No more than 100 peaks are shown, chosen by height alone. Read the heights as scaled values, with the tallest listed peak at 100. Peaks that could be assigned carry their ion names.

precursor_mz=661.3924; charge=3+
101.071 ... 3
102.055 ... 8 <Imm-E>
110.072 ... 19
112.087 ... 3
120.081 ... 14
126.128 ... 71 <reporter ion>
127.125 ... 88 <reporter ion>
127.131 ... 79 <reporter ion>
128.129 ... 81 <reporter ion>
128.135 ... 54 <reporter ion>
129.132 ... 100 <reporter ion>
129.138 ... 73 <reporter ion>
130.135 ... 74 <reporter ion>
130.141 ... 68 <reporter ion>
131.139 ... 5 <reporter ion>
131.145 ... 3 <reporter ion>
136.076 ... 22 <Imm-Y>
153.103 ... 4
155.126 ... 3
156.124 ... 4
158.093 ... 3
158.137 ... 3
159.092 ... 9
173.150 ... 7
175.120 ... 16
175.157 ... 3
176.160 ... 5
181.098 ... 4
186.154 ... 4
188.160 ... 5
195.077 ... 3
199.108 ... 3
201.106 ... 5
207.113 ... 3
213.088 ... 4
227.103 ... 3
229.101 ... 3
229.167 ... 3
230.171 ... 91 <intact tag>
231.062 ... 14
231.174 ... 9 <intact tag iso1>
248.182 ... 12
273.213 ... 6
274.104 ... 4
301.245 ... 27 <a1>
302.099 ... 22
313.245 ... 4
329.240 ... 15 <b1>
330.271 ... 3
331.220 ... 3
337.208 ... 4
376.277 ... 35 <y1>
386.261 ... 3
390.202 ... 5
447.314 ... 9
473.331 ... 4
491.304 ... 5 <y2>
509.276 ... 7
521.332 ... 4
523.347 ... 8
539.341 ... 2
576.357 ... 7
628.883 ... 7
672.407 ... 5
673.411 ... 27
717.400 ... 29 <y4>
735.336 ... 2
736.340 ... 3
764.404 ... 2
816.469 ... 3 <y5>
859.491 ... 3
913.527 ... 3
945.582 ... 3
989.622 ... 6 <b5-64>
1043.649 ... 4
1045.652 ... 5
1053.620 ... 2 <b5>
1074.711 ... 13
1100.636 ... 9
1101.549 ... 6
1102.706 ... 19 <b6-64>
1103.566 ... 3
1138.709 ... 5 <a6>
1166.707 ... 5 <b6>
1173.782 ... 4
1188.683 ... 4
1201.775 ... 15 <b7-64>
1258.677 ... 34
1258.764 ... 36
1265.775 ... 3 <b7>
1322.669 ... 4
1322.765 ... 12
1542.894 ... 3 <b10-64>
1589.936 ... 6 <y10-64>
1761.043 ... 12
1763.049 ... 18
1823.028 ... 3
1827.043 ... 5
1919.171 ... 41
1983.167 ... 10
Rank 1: (+229.16)-VM(+15.99)YK(+229.16)GLVPEDK(+229.16)
Estimated confidence: firm, 99%
Modified residues: a TMT 6/10/11-plex tag on the N-terminus, oxidation on M2, a TMT 6/10/11-plex tag on K4 and a TMT 6/10/11-plex tag on K11
Formula: C82[13C]12H155N16[15N]3O24S
Theoretical neutral mass: 1981.1527 Da
Precursor error: +1.4 ppm
Intensity explained: 65%
Cleavages seen: 6 of 10
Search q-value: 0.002
Protein: Ubiquitin domain-containing protein UBFD1 (UBFD1, O14562)
Observed mass: 1981.155 Da
Order not shown by the fragments: M2-G5, P8-E9

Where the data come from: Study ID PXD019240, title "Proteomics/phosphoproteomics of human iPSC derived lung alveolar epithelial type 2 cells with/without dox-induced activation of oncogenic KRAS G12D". Organism of origin: Homo sapiens. The sample: strain: iPSC line with NKX2-1 GFP and SFTPC tdTomato reporters; material: iPSC-derived alveolar epithelial type 2 cells; genotype: doxycycline-inducible KRAS G12D in AAVS1; extract: whole proteome; tmt mix: doxycycline vs vehicle. Digested with trypsin. These spectra were measured on Q Exactive HF-X. These are deconvoluted peaks, so an ion of higher charge, the precursor included, can appear at its 1+ m/z.